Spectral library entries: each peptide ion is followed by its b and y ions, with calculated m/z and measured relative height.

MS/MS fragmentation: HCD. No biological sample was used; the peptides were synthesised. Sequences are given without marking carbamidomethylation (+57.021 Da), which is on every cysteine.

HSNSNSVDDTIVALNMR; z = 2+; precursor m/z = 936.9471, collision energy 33
mass_to_charge 225.098 abundance 999 ann b2
mass_to_charge 1147.578 abundance 710 ann y10
mass_to_charge 1648.796 abundance 608 ann y15
mass_to_charge 917.524 abundance 593 ann y8
mass_to_charge 175.119 abundance 591 ann y1
mass_to_charge 1032.551 abundance 522 ann y9
mass_to_charge 1333.678 abundance 508 ann y12
mass_to_charge 604.324 abundance 466 ann y5
mass_to_charge 1534.753 abundance 422 ann y14
mass_to_charge 1735.828 abundance 398 ann y16
mass_to_charge 1246.646 abundance 389 ann y11
mass_to_charge 703.392 abundance 343 ann y6
mass_to_charge 1447.721 abundance 243 ann y13
mass_to_charge 533.286 abundance 220 ann y4
mass_to_charge 816.476 abundance 207 ann y7
mass_to_charge 420.202 abundance 173 ann y3
mass_to_charge 339.141 abundance 171 ann b3
mass_to_charge 540.216 abundance 158 ann b5
mass_to_charge 841.344 abundance 152 ann b8
mass_to_charge 956.370 abundance 147 ann b9
mass_to_charge 1170.502 abundance 131 ann b11
mass_to_charge 1453.692 abundance 116 ann b14
mass_to_charge 306.159 abundance 113 ann y2
mass_to_charge 1269.571 abundance 112 ann b12
mass_to_charge 627.248 abundance 106 ann b6
mass_to_charge 426.173 abundance 104 ann b4
mass_to_charge 726.317 abundance 94 ann b7
mass_to_charge 1340.608 abundance 71 ann b13

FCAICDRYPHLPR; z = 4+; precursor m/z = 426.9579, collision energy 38
mass_to_charge 175.119 abundance 999 ann y1
mass_to_charge 607.298 abundance 999 ann y9^2
mass_to_charge 272.172 abundance 669 ann y2
mass_to_charge 663.840 abundance 500 ann y10^2
mass_to_charge 619.367 abundance 470 ann y5
mass_to_charge 469.770 abundance 410 ann y7^2
mass_to_charge 385.256 abundance 360 ann y3
mass_to_charge 699.359 abundance 220 ann y11^2
mass_to_charge 522.315 abundance 200 ann y4
mass_to_charge 527.283 abundance 180 ann y8^2
mass_to_charge 782.431 abundance 170 ann y6
mass_to_charge 308.106 abundance 80 ann b2
mass_to_charge 310.187 abundance 80 ann y5^2
mass_to_charge 261.661 abundance 50 ann y4^2
mass_to_charge 442.896 abundance 40 ann y10^3
mass_to_charge 313.515 abundance 30 ann y7^3
mass_to_charge 379.143 abundance 30 ann b3

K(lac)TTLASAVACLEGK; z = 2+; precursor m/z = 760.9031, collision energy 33
mass_to_charge 204.134 abundance 999 ann y2
mass_to_charge 147.113 abundance 712 ann y1
mass_to_charge 302.171 abundance 614 ann b2
mass_to_charge 403.219 abundance 351 ann b3
mass_to_charge 373.208 abundance 176 ann b7^2
mass_to_charge 446.261 abundance 157 ann y4
mass_to_charge 388.702 abundance 128 ann y7^2

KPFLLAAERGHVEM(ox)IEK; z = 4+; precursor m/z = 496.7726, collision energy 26
mass_to_charge 619.329 abundance 999 ann y16^3
mass_to_charge 693.346 abundance 519 ann y12^2
mass_to_charge 657.827 abundance 320 ann y11^2
mass_to_charge 806.430 abundance 320 ann y14^2
mass_to_charge 610.849 abundance 280 ann b11^2
mass_to_charge 749.888 abundance 280 ann y13^2
mass_to_charge 147.113 abundance 200 ann y1
mass_to_charge 486.307 abundance 200 ann b4
mass_to_charge 532.617 abundance 160 ann b14^3
mass_to_charge 613.326 abundance 160 ann b16^3
mass_to_charge 483.605 abundance 120 ann b13^3
mass_to_charge 586.978 abundance 120 ann y15^3
mass_to_charge 599.392 abundance 120 ann b5
mass_to_charge 665.317 abundance 120 ann y5
mass_to_charge 226.155 abundance 80 ann b2
mass_to_charge 500.261 abundance 80 ann y13^3
mass_to_charge 536.275 abundance 80 ann y4
mass_to_charge 537.956 abundance 80 ann y14^3
mass_to_charge 570.312 abundance 80 ann b15^3
mass_to_charge 622.309 abundance 80 ann y10^2
mass_to_charge 798.422 abundance 80 ann b14^2
mass_to_charge 879.964 abundance 80 ann y15^2
mass_to_charge 382.697 abundance 40 ann y6^2
mass_to_charge 440.591 abundance 40 ann b12^3
mass_to_charge 462.566 abundance 40 ann y12^3

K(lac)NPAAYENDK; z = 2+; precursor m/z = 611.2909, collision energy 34
mass_to_charge 907.416 abundance 999 ann y8
mass_to_charge 147.113 abundance 408 ann y1
mass_to_charge 315.166 abundance 318 ann b2
mass_to_charge 739.326 abundance 253 ann y6
mass_to_charge 554.293 abundance 186 ann b5
mass_to_charge 668.289 abundance 175 ann y5
mass_to_charge 810.363 abundance 170 ann y7
mass_to_charge 1021.458 abundance 135 ann y9
mass_to_charge 376.183 abundance 123 ann y3
mass_to_charge 454.211 abundance 95 ann y8^2
mass_to_charge 262.140 abundance 78 ann y2
mass_to_charge 505.225 abundance 70 ann y4
mass_to_charge 412.219 abundance 57 ann b3
mass_to_charge 483.256 abundance 24 ann b4
mass_to_charge 846.399 abundance 19 ann b7

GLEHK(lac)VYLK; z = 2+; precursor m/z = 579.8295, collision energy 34
mass_to_charge 147.113 abundance 999 ann y1
mass_to_charge 899.462 abundance 403 ann b7
mass_to_charge 171.113 abundance 308 ann b2
mass_to_charge 736.399 abundance 301 ann b6
mass_to_charge 260.197 abundance 290 ann y2
mass_to_charge 637.330 abundance 255 ann b5
mass_to_charge 423.260 abundance 183 ann y3
mass_to_charge 722.445 abundance 182 ann y5
mass_to_charge 859.504 abundance 177 ann y6
mass_to_charge 319.169 abundance 176 ann b5^2
mass_to_charge 430.255 abundance 164 ann y6^2
mass_to_charge 988.546 abundance 156 ann y7
mass_to_charge 522.329 abundance 88 ann y4
mass_to_charge 437.214 abundance 81 ann b4
mass_to_charge 1012.546 abundance 76 ann b8
mass_to_charge 300.155 abundance 67 ann b3
mass_to_charge 551.319 abundance 51 ann y8^2
mass_to_charge 219.111 abundance 48 ann b4^2